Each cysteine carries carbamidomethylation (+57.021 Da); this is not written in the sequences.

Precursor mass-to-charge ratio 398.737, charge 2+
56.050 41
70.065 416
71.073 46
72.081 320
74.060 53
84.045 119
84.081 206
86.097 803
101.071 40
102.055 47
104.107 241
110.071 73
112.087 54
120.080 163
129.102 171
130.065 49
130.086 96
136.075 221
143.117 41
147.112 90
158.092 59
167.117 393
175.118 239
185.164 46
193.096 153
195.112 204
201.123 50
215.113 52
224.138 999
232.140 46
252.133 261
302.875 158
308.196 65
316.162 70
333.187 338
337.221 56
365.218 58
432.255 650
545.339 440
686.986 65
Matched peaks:
175.12 → y1
432.26 → y3
545.34 → y4
195.11 → b2
252.13 → b3
365.22 → b4
158.09 → y1-NH3
167.12 → a2
224.14 → a3
337.22 → a4
70.07 → imm. P
84.05 → imm. E-H2O
84.08 → imm. K-NH3
86.10 → imm. L/I
102.06 → imm. E
112.09 → imm. R-NH3
Leading candidate: [Delta:H(2)C(2)]-APGLEKR (0.80)

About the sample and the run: Biological source: Mus musculus. Experimental condition: genotype: wild type; treatment: anti-MCCA antibody pull-down. Proteins were proteolysed with trypsin. For these measurements the instrument was Q Exactive and fragmentation was done by HCD.